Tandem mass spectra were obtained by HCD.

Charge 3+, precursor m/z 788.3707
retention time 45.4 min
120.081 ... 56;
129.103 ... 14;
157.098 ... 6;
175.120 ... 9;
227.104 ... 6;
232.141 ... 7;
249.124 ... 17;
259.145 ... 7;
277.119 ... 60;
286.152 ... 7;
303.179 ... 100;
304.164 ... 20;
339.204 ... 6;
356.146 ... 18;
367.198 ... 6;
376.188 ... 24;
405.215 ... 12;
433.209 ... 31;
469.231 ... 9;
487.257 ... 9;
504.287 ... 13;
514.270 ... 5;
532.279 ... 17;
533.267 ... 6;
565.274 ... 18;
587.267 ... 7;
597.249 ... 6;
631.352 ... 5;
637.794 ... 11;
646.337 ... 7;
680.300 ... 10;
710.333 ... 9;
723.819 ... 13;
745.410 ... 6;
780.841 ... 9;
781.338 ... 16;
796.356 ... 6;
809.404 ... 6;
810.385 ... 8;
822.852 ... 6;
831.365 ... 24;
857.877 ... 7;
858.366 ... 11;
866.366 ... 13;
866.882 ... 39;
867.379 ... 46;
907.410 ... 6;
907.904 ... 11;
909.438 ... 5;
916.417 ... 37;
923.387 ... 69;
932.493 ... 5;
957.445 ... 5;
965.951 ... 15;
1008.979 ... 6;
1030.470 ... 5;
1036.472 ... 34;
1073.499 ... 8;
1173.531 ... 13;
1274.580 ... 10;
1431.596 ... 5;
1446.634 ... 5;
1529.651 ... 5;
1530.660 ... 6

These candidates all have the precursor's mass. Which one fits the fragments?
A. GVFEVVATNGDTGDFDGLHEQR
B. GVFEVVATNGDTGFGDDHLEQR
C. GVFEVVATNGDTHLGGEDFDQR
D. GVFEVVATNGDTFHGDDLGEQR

C fits best. Number of matched b and y ions: 19 for A, 19 for B, 24 for C and 19 for D.

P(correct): 99%
Annotated peaks:
* 120.081 = F immonium
* 129.103 = a2
* 157.098 = b2
* 175.120 = y1
* 249.124 = internal FE-CO
* 277.119 = internal FE
* 286.152 = b3-H2O
* 303.179 = y2
* 304.164 = b3
* 376.188 = internal VFE
* 405.215 = a4
* 433.209 = b4
* 504.287 = a5
* 514.270 = b5-H2O
* 532.279 = b5
* 565.274 = y4
* 587.267 = y10++
* 631.352 = b6
* 637.794 = y11++
* 680.300 = y5
* 723.819 = y13++
* 780.841 = y14++
* 781.338 = y14++ isotope
* 822.852 = y15-NH3++
* 831.365 = y15++
* 857.877 = y16-H2O++
* 858.366 = y16-NH3++
* 866.366 = y7
* 866.882 = y16++
* 867.379 = y16++ isotope
* 907.410 = y17-H2O++
* 907.904 = y17-NH3++
* 916.417 = y17++
* 923.387 = y8
* 957.445 = y18-NH3++
* 965.951 = y18++
* 1030.470 = y19++
* 1036.472 = y9
* 1173.531 = y10
* 1274.580 = y11
* 1446.634 = y13